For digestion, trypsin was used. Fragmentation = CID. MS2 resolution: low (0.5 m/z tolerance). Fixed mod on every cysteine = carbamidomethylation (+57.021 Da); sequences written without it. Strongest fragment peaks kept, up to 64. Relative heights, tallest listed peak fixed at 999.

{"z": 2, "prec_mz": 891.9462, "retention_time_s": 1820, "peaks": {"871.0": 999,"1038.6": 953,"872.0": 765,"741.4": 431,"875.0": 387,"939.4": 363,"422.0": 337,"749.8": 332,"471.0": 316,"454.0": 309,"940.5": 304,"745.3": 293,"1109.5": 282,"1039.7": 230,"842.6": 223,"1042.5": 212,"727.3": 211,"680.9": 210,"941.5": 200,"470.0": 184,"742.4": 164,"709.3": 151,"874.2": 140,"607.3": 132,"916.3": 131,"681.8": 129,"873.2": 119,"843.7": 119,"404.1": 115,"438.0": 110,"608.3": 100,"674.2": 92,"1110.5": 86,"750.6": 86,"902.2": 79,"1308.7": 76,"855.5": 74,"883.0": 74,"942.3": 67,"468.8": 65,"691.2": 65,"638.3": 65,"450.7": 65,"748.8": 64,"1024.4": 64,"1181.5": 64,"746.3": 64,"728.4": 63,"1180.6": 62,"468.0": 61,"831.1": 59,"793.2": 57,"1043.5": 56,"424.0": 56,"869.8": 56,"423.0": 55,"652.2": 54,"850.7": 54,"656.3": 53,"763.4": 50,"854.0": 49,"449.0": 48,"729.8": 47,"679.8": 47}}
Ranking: {"SSSAAAQAAPVTPPPTSDK": "90%"}
Mods: none
Theoretical neutral mass: 1781.8796 Da
Backbone bonds with an ion: 6 of 18
Observed mass: 1781.878 Da
Cleavage: one end was not made by the enzyme
Stretches of unproven order: S1-A5, P10-T12, P13-K19
Identified fragments:
m/z 404.1: b5+
m/z 656.3: b8-H2O+
m/z 674.2: b8+
m/z 727.3: b9-H2O+
m/z 741.4: y7+
m/z 742.4: y7+ iso1
m/z 745.3: b9+
m/z 746.3: b9+ iso1
m/z 842.6: y8+ or b10+
m/z 883.0: p-H2O++
m/z 941.5: y9+ or b11+
m/z 1038.6: y10+
m/z 1039.7: y10+ iso1
m/z 1042.5: b12+
m/z 1043.5: b12+ iso1
m/z 1109.5: y11+
m/z 1110.5: y11+ iso1
m/z 1180.6: y12+
m/z 1308.7: y13+